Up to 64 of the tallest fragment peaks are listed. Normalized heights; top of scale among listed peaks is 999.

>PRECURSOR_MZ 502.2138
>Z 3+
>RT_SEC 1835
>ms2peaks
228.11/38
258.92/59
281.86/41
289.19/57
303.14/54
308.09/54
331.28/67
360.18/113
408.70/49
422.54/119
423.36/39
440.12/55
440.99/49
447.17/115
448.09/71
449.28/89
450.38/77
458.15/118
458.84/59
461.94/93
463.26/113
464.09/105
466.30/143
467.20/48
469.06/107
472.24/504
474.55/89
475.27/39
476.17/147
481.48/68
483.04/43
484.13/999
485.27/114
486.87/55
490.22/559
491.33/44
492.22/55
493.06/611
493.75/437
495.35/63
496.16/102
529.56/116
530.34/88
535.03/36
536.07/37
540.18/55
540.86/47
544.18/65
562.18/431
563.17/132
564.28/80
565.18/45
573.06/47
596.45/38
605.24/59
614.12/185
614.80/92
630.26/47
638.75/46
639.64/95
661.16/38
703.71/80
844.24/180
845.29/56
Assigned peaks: 289.19 -> y2, 360.18 -> y3, 447.17 -> y4, 562.18 -> y5, 661.16 -> y6, 639.64 -> y12²⁺, 228.11 -> b2, 844.24 -> b8, 422.54 -> b8²⁺, 472.24 -> b9²⁺, 529.56 -> b10²⁺, 544.18 -> y5-H2O, 463.26 -> b9-H2O²⁺, 563.17 -> y5+i, 845.29 -> b8+i
Peptide: NIC[+45.9877]HGSDAVDSANR, 0.99
Mods: methylthio (MMTS) blocking on C3 | Monoisotopic mass: 1503.6195 Da | Precursor error: +0.1 ppm | Explained intensity: 27% | Cleavages seen: 6 of 13 | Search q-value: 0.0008 | From protein: Nucleoside diphosphate kinase (ndk-1, Q93576) | Taxon: Caenorhabditis elegans | Measured neutral mass: 1503.620 Da

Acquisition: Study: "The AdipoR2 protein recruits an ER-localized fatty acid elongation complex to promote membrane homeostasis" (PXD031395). Organisms in this study: Caenorhabditis elegans and Homo sapiens. Protease: trypsin. The experiment used CID for fragmentation. Expect fragment mass errors of up to 0.5 m/z.